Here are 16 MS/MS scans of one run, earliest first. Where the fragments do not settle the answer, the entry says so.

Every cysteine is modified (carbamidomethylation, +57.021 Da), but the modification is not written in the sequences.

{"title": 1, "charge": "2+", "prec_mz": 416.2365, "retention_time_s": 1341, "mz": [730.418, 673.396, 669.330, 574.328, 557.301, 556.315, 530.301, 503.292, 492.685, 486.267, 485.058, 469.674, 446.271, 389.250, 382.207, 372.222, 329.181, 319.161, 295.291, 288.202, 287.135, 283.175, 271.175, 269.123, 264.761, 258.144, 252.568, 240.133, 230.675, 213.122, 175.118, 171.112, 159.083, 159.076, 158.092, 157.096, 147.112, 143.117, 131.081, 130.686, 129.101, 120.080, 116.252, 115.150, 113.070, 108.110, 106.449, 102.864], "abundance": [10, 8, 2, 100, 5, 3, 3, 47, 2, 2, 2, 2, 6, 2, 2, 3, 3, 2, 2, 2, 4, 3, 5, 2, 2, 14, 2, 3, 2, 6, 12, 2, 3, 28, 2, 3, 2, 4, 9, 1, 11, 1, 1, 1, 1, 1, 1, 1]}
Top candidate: TGVAGGTIR
Reliability: 99%
Molecular formula: C34H62N12O12 | Error: -3.1 ppm | Protein's organism: Flavobacterium johnsoniae | Neutral mass: 830.458 Da
Labelled peaks: 129.10 -> int. GV-CO, 131.08 -> a2, 143.12 -> int. VA-CO, 157.10 -> int. GV, 158.09 -> y1-NH3, 159.08 -> b2, 171.11 -> int. VA, 175.12 -> y1, 240.13 -> b3-H2O, 258.14 -> b3, 271.18 -> y2-NH3, 287.14 -> int. AGGT, 288.20 -> y2, 329.18 -> b4, 372.22 -> y3-NH3, 389.25 -> y3, 446.27 -> y4, 486.27 -> y5-NH3, 503.29 -> y5, 556.32 -> y6-H2O, 557.30 -> y6-NH3, 574.33 -> y6, 673.40 -> y7, 730.42 -> y8

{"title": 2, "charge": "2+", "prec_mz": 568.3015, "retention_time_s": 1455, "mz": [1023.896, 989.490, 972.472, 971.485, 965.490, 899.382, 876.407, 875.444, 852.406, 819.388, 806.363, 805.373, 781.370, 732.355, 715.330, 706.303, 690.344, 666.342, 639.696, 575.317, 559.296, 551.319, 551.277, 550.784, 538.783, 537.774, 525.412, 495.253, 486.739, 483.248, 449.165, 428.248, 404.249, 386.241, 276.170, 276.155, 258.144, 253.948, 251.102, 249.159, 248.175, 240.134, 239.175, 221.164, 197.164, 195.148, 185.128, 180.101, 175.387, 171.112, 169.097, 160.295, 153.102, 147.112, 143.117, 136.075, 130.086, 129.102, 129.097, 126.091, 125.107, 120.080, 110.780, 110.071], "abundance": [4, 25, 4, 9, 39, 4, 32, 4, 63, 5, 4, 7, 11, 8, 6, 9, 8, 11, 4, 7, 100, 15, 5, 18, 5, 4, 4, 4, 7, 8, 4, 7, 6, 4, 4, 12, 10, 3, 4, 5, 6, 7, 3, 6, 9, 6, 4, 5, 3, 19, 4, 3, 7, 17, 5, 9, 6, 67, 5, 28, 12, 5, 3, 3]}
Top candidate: (ac)-KLADDFKEK
Reliability: 90%
Molecular formula: C51H82N12O17 | Error: -3.2 ppm | Protein's organism: Flavobacterium johnsoniae | Neutral mass: 1134.588 Da
Labelled peaks: 120.08 -> imm F, 129.10 -> y1-H2O, 130.09 -> y1-NH3, 143.12 -> a1, 147.11 -> y1, 171.11 -> b1, 185.13 -> int. LA, 248.18 -> int. FK-CO, 258.14 -> y2-H2O, 276.16 -> y2, 276.17 -> int. FK, 386.24 -> y3-H2O, 404.25 -> y3, 449.17 -> int. ADDF, 483.25 -> y8^2, 486.74 -> b8-NH3^2, 495.25 -> b8^2, 551.32 -> y4, 559.30 -> precursor-H2O^2, 666.34 -> y5, 715.33 -> b6-NH3, 732.36 -> b6, 781.37 -> y6, 852.41 -> y7, 965.49 -> y8, 971.49 -> b8-H2O, 972.47 -> b8-NH3, 989.49 -> b8

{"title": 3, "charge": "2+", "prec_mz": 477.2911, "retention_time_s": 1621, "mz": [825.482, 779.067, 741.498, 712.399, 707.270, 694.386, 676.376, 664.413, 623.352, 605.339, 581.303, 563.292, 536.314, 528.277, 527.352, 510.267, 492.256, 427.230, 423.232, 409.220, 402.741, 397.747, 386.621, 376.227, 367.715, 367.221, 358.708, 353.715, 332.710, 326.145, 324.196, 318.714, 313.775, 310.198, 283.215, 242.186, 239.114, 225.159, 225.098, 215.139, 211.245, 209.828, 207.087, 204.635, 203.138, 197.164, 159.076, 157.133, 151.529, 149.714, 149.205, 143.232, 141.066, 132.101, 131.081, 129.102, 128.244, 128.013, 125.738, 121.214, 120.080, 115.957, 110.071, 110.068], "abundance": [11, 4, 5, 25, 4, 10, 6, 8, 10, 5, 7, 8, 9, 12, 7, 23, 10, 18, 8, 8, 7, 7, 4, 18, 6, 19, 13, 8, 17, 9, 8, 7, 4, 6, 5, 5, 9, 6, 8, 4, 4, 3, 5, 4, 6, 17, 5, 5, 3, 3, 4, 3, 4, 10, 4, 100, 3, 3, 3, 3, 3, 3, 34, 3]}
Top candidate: KLALTHSAL
Reliability: 99%
Molecular formula: C43H76N12O12 | Error: -3.1 ppm | Protein's organism: Flavobacterium johnsoniae | Neutral mass: 952.568 Da
Labelled peaks: 110.07 -> imm H, 131.08 -> int. SA-CO, 132.10 -> y1, 141.07 -> int. SA-H2O, 159.08 -> int. SA, 203.14 -> y2, 207.09 -> int. HS-H2O, 215.14 -> int. LT, 225.10 -> int. HS, 225.16 -> b2-NH3, 239.11 -> int. TH, 242.19 -> b2, 324.20 -> b6-NH3^2, 326.15 -> int. THS, 332.71 -> b6^2, 367.22 -> b7-H2O^2, 367.72 -> b7-NH3^2, 376.23 -> b7^2, 402.74 -> b8-H2O^2, 409.22 -> y4-H2O, 423.23 -> int. ALTH, 427.23 -> y4, 510.27 -> y5-H2O, 527.35 -> b5, 528.28 -> y5, 623.35 -> y6-H2O, 664.41 -> b6, 694.39 -> y7-H2O, 712.40 -> y7, 825.48 -> y8

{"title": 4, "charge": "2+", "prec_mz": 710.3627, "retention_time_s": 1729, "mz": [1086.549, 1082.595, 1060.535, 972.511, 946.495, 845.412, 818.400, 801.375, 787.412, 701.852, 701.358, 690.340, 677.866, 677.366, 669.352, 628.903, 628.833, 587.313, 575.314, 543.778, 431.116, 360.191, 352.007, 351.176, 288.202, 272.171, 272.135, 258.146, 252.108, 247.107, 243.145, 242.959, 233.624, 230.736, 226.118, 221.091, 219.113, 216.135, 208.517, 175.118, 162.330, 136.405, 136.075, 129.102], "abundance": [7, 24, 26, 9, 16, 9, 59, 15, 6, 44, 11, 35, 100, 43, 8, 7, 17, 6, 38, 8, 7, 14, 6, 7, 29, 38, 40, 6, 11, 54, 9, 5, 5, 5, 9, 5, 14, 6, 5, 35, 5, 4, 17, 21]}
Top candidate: (+26)-YGLNKQDGTELR
Reliability: 60%
Other candidates: other, probability 40%
Neutral mass: 1418.711 Da
Labelled peaks: 136.08 -> imm Y, 175.12 -> y1, 219.11 -> a2, 243.15 -> int. NK, 247.11 -> b2, 288.20 -> y2, 360.19 -> b3, 575.31 -> y5, 587.31 -> y10^2, 690.34 -> y6, 701.36 -> precursor-H2O^2, 701.85 -> precursor-NH3^2, 801.38 -> y7-NH3, 818.40 -> y7, 845.41 -> b7, 946.50 -> y8, 1060.54 -> y9

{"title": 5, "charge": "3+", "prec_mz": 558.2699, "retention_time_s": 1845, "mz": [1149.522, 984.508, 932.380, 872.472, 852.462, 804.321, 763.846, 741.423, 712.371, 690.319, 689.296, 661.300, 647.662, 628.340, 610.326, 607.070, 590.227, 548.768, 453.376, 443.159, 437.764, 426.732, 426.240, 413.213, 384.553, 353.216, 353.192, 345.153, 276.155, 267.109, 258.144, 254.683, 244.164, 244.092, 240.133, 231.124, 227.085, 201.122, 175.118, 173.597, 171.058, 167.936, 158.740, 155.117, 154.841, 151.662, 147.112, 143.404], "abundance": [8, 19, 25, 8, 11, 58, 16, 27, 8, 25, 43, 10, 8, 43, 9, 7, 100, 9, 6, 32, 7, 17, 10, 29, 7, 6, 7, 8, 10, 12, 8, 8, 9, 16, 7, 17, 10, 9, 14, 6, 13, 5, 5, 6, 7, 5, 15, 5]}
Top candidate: M(ox)PTD(-h2o)FVDQLSKHEK
Reliability: 60%
Other candidates: M(ox)PT(-h2o)DFVDQLSKHEK, probability 25%; other, probability 15%
These differ only in where the modification sits.
Protein's organism: Flavobacterium johnsoniae | Neutral mass: 1671.788 Da
Labelled peaks, taking the likeliest candidate: 147.11 -> y1, 201.12 -> int. LS, 227.09 -> b2-H2O, 244.09 -> int. DQ, 258.14 -> y2-H2O, 267.11 -> int. HE, 276.16 -> y2, 353.19 -> int. SKH, 413.21 -> y3, 426.24 -> y7-H2O^2, 426.73 -> y7-NH3^2, 443.16 -> b4, 590.23 -> b5, 610.33 -> y5-H2O, 628.34 -> y5, 661.30 -> a6, 689.30 -> b6, 690.32 -> b12-H2O^2, 741.42 -> y6, 763.85 -> b13^2, 804.32 -> b7, 852.46 -> y7-NH3, 932.38 -> b8, 984.51 -> y8

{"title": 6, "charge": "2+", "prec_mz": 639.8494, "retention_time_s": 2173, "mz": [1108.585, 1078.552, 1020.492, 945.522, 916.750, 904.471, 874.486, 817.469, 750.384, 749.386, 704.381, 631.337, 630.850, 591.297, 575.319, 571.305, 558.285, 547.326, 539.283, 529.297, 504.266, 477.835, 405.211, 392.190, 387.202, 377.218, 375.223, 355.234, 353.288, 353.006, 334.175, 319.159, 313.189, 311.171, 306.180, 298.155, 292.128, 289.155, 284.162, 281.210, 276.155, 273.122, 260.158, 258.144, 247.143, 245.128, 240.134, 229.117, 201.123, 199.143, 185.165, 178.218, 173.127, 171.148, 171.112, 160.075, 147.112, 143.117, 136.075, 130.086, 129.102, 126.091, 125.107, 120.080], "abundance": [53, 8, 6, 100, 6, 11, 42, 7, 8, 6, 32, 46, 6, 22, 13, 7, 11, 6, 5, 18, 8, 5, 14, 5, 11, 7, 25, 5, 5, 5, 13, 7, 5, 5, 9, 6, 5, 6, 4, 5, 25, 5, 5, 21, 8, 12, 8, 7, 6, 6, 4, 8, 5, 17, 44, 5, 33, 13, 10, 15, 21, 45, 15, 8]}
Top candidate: (ac)-KYAGIISEVEK
Reliability: 90%
Molecular formula: C58H95N13O19 | Error: -1.9 ppm | Protein's organism: Flavobacterium johnsoniae | Neutral mass: 1277.684 Da
Labelled peaks: 129.10 -> y1-H2O, 130.09 -> y1-NH3, 136.08 -> imm Y, 143.12 -> a1, 147.11 -> y1, 171.11 -> b1, 173.13 -> int. IS-CO, 201.12 -> int. IS, 229.12 -> int. EV, 258.14 -> y2-H2O, 276.16 -> y2, 292.13 -> int. YAG, 306.18 -> a2, 334.18 -> b2, 355.23 -> int. AGII, 375.22 -> y3, 377.22 -> a3, 387.20 -> b3-H2O, 405.21 -> b3, 504.27 -> y4, 547.33 -> a5, 558.29 -> b5-NH3, 575.32 -> b5, 591.30 -> y5, 630.85 -> precursor-H2O^2, 631.34 -> precursor-NH3^2, 704.38 -> y6, 817.47 -> y7, 874.49 -> y8, 904.47 -> b8, 945.52 -> y9, 1108.59 -> y10

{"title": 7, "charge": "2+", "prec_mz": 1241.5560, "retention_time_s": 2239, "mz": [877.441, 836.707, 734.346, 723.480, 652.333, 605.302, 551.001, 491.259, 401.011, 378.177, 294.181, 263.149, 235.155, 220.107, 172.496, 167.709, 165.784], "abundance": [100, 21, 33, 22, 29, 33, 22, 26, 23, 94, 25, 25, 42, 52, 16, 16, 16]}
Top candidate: (+26)-VHDINESEYNSYQPQSGDVFK
Reliability: 40%
Other candidates: other, probability 60%
Neutral mass: 2481.097 Da
Labelled peaks: 235.16 -> a2, 263.15 -> b2, 294.18 -> y2, 378.18 -> b3, 491.26 -> b4, 605.30 -> b5, 652.33 -> y6, 734.35 -> b6, 877.44 -> y8

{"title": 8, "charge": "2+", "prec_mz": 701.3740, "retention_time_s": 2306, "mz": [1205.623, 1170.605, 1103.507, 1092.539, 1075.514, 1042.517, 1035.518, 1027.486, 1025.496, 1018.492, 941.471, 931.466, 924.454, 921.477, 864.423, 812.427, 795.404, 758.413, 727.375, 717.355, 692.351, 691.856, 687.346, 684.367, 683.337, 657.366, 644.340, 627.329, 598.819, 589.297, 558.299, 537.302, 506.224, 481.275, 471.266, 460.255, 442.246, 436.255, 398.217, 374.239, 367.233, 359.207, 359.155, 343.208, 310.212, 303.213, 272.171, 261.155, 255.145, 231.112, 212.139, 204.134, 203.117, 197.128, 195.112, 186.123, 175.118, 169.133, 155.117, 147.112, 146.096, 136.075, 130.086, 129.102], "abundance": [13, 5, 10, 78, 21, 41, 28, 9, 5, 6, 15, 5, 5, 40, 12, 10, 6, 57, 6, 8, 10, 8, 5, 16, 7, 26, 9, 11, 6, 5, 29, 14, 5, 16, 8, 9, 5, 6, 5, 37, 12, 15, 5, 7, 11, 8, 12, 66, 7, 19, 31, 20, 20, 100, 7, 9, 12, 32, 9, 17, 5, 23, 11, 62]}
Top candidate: (+26)-LGIGNYTVSQAPR
Reliability: 90%
Error: -5.5 ppm | Protein's organism: Flavobacterium johnsoniae | Neutral mass: 1400.733 Da
Labelled peaks: 136.08 -> imm Y, 169.13 -> a2, 175.12 -> y1, 197.13 -> b2, 255.15 -> y2-NH3, 272.17 -> y2, 310.21 -> b3, 343.21 -> y3, 367.23 -> b4, 471.27 -> y4, 481.28 -> b5, 558.30 -> y5, 644.34 -> b6, 657.37 -> y6, 727.38 -> b7-H2O, 758.41 -> y7, 921.48 -> y8, 1018.49 -> y9-NH3, 1035.52 -> y9, 1042.52 -> b10-NH3, 1075.51 -> y10-NH3, 1092.54 -> y10, 1205.62 -> y11

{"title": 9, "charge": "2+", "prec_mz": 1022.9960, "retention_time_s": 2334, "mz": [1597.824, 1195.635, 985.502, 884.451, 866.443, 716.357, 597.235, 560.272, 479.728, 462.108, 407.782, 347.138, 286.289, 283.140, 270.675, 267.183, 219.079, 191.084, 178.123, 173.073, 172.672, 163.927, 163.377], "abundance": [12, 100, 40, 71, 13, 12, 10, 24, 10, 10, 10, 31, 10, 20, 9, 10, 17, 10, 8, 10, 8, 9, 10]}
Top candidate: none found
Neutral mass: 2043.977 Da

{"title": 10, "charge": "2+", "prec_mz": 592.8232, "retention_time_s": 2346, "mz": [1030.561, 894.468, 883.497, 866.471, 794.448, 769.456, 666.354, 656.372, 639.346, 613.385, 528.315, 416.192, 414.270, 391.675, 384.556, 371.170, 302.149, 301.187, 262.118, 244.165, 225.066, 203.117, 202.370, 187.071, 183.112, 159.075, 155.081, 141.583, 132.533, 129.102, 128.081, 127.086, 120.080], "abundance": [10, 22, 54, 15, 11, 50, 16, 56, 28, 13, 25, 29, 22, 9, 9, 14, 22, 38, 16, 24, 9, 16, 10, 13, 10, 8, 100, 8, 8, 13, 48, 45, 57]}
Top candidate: (+26)-AGFNIQNLGPK
Reliability: 85%
Other candidates: other, probability 15%
Error: -2.6 ppm | Protein's organism: Flavobacterium johnsoniae | Neutral mass: 1183.632 Da
Labelled peaks: 120.08 -> imm F, 127.09 -> a2, 129.10 -> y1-H2O, 155.08 -> b2, 244.17 -> y2, 262.12 -> int. FN, 301.19 -> y3, 302.15 -> b3, 414.27 -> y4, 416.19 -> b4, 528.32 -> y5, 639.35 -> y6-NH3, 656.37 -> y6, 769.46 -> y7, 866.47 -> y8-NH3, 883.50 -> y8, 1030.56 -> y9

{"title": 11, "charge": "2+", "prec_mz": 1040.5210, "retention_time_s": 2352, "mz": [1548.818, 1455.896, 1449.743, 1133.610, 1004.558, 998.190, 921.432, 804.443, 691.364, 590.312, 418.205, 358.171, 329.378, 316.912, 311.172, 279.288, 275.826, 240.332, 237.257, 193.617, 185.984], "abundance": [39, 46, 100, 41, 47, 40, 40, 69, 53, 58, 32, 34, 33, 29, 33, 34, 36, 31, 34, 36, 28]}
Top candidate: AANTSSVTTNESLLTSLDQK
Reliability: 90%
Molecular formula: C85H146N24O36 | Error: -2.7 ppm | Protein's organism: Flavobacterium johnsoniae | Neutral mass: 2079.027 Da
Labelled peaks: 358.17 -> b4, 590.31 -> y5, 691.36 -> y6, 804.44 -> y7, 1004.56 -> y9, 1133.61 -> y10, 1449.74 -> y13, 1548.82 -> y14

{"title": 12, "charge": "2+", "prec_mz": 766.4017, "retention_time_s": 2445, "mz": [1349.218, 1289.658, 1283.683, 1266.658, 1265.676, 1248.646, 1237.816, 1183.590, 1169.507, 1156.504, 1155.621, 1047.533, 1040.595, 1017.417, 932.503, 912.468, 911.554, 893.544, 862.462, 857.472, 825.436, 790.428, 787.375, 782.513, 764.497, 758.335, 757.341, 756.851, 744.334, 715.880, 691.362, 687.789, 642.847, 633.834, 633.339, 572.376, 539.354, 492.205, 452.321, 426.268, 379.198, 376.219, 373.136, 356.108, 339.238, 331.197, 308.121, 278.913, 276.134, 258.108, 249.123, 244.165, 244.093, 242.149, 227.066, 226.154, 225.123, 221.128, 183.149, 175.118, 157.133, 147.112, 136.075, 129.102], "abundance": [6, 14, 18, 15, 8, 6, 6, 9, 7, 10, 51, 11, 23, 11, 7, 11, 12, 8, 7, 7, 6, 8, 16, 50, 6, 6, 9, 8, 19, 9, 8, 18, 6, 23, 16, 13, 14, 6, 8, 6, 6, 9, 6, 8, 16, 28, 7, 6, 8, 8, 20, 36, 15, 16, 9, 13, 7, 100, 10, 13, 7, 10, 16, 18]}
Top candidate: TFQDEEPIKLSPK
Reliability: 99%
Molecular formula: C69H110N16O23 | Error: -2.7 ppm | Protein's organism: Flavobacterium johnsoniae | Neutral mass: 1530.789 Da
Labelled peaks: 129.10 -> y1-H2O, 147.11 -> y1, 221.13 -> a2, 226.15 -> y2-H2O, 244.09 -> int. QD, 244.17 -> y2, 249.12 -> b2, 276.13 -> int. FQ, 331.20 -> y3, 339.24 -> int. PIK, 373.14 -> int. QDE, 426.27 -> y4-H2O, 452.32 -> int. PIKL, 492.21 -> b4, 539.35 -> int. PIKLS, 572.38 -> y5, 633.34 -> y11-H2O^2, 633.83 -> y11-NH3^2, 715.88 -> y12^2, 764.50 -> y7-H2O, 782.51 -> y7, 893.54 -> y8-H2O, 911.55 -> y8, 1040.60 -> y9, 1155.62 -> y10, 1183.59 -> b10-H2O, 1265.68 -> y11-H2O, 1266.66 -> y11-NH3, 1283.68 -> y11

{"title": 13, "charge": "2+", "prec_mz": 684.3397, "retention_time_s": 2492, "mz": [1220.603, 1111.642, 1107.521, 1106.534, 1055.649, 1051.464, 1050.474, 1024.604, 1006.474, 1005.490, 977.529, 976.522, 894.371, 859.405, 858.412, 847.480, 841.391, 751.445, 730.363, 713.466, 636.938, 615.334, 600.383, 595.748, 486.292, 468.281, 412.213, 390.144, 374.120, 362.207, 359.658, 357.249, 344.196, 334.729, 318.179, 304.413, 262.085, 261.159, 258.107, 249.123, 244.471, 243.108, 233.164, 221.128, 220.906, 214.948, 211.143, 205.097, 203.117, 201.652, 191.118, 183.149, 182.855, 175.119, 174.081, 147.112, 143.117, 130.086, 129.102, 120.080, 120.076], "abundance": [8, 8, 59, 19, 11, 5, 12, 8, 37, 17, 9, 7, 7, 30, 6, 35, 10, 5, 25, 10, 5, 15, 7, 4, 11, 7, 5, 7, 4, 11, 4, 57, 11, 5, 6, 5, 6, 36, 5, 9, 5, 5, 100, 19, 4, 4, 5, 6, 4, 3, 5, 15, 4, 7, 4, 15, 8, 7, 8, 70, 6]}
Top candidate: FLTFQ(deam)DEEPIK
Reliability: 99%
Molecular formula: C64H94N12O21 | Error: -0.6 ppm | Protein's organism: Flavobacterium johnsoniae | Neutral mass: 1366.665 Da
Labelled peaks: 120.08 -> imm F, 129.10 -> y1-H2O, 130.09 -> y1-NH3, 147.11 -> y1, 183.15 -> int. PI-CO, 211.14 -> int. PI, 221.13 -> int. TF-CO, 233.16 -> a2, 249.12 -> int. TF, 261.16 -> b2, 344.20 -> b3-H2O, 357.25 -> y3, 362.21 -> b3, 374.12 -> int. Q(deam)DE, 468.28 -> y4-H2O, 486.29 -> y4, 615.33 -> y5, 730.36 -> y6, 841.39 -> y7-H2O, 859.41 -> y7, 1006.47 -> y8, 1107.52 -> y9, 1220.60 -> y10

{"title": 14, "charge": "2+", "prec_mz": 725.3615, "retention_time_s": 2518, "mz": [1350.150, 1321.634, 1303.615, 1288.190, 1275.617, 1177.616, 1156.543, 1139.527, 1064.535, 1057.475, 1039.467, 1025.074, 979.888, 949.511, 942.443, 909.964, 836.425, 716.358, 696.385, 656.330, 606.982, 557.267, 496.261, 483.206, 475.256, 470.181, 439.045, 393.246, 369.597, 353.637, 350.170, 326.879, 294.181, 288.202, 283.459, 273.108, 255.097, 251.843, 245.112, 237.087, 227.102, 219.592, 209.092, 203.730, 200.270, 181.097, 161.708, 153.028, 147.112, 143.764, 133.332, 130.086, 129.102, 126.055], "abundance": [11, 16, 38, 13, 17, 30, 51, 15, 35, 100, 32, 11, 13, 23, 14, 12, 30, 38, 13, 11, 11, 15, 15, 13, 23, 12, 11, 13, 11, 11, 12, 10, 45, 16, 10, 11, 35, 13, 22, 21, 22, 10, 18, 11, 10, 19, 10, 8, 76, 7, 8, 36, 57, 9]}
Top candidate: (ac)-ETLDLGRDDVFK
Reliability: 45%
Other candidates: other, probability 55%
Neutral mass: 1448.708 Da
Labelled peaks: 129.10 -> y1-H2O, 130.09 -> y1-NH3, 147.11 -> y1, 245.11 -> a2, 255.10 -> b2-H2O, 273.11 -> b2, 294.18 -> y2, 393.25 -> y3, 475.26 -> y8^2, 483.21 -> b4-H2O, 716.36 -> precursor-H2O^2, 836.43 -> y7, 942.44 -> b8, 949.51 -> y8, 1039.47 -> b9-H2O, 1057.48 -> b9, 1064.54 -> y9, 1139.53 -> b10-NH3, 1156.54 -> b10, 1177.62 -> y10, 1275.62 -> a11, 1303.62 -> b11

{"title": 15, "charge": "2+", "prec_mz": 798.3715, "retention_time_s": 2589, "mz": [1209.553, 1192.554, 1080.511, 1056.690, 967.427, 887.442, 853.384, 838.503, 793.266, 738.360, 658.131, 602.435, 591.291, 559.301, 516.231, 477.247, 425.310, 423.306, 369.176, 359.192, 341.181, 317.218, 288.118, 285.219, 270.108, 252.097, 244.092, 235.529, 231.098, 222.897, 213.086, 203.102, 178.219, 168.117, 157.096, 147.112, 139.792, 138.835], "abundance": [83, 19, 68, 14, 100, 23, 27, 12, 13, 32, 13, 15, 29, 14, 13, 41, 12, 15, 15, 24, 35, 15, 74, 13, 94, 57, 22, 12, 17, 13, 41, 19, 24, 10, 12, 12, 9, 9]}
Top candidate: (ac)-TSGVELNDFNCGLK
Reliability: 85%
Other candidates: other, probability 15%
Molecular formula: C67H106N18O25S | Error: -0.8 ppm | Protein's organism: Flavobacterium johnsoniae | Neutral mass: 1594.728 Da
Labelled peaks: 147.11 -> y1, 157.10 -> int. GV, 203.10 -> a2, 213.09 -> b2-H2O, 231.10 -> b2, 270.11 -> b3-H2O, 288.12 -> b3, 317.22 -> y3, 369.18 -> b4-H2O, 477.25 -> y4, 516.23 -> b5, 591.29 -> y5, 738.36 -> y6, 853.38 -> y7, 967.43 -> y8, 1080.51 -> y9, 1209.55 -> y10

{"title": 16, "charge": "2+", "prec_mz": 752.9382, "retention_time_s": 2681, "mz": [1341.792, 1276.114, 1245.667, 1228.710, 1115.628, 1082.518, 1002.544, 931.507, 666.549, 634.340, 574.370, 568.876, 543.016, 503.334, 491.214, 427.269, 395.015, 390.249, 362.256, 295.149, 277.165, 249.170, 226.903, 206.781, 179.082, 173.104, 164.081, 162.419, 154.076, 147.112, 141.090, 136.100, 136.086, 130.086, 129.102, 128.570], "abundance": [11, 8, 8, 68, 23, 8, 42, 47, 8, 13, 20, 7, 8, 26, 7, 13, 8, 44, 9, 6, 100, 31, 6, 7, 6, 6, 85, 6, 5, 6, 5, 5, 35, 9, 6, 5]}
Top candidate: (+26)-HILIAPTVSESALK
Reliability: 85%
Other candidates: other, probability 15%
Error: -2.8 ppm | Protein's organism: Flavobacterium johnsoniae | Neutral mass: 1503.862 Da
Labelled peaks: 129.10 -> y1-H2O, 130.09 -> y1-NH3, 136.09 -> a1, 147.11 -> y1, 164.08 -> b1, 249.17 -> a2, 277.17 -> b2, 362.26 -> a3, 390.25 -> b3, 427.27 -> b8-H2O^2, 503.33 -> b4, 574.37 -> b5, 634.34 -> y6, 931.51 -> y9, 1002.54 -> y10, 1115.63 -> y11, 1228.71 -> y12, 1341.79 -> y13

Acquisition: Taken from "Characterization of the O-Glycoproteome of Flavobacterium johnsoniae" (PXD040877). The sample was obtained from Flavobacterium johnsoniae UW101. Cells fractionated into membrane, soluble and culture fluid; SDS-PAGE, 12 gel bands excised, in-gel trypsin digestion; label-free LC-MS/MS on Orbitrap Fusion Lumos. Sample details: strain: UW101; extract: SDS-PAGE gel bands, trypsin digest. Protease: trypsin. The experiment used Orbitrap Fusion Lumos as its mass spectrometer.